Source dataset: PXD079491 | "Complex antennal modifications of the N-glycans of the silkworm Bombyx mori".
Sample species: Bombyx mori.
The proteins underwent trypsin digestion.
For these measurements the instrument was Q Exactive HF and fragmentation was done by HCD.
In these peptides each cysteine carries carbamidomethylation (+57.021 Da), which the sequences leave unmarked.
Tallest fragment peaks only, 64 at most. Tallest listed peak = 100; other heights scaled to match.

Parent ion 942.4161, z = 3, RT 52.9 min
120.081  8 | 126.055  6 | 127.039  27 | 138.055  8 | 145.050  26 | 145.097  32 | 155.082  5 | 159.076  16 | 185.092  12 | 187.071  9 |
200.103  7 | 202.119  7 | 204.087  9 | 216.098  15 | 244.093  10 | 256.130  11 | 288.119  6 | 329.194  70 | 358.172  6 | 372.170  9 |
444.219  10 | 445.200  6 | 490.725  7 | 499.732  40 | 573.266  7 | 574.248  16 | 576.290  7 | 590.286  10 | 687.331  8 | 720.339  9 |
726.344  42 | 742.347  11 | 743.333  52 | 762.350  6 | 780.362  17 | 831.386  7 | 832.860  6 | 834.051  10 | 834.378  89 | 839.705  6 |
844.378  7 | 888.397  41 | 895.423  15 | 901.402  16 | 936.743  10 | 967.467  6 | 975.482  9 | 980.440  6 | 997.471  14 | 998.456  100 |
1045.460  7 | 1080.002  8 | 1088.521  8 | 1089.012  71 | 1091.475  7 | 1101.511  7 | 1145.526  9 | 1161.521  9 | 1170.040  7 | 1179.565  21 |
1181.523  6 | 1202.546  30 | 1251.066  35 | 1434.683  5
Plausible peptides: {"SAAQSEPAAASSAPDHDAPGEAASGGATADAS": 0.90}
Modifications: none
Monoisotopic mass: 2824.2020 Da
Intensity explained: 10%
Bond coverage: 8 of 31
What each peak is: b2 = 159.076; a3 = 202.119; b4 = 358.172; b5 = 445.200; b6 = 574.248; b8 = 742.347; b18++ = 832.860; b20-NH3++ = 901.402; precursor-NH3+++ = 936.743; b23++ = 1045.460; y14 = 1161.521; b27++ = 1181.523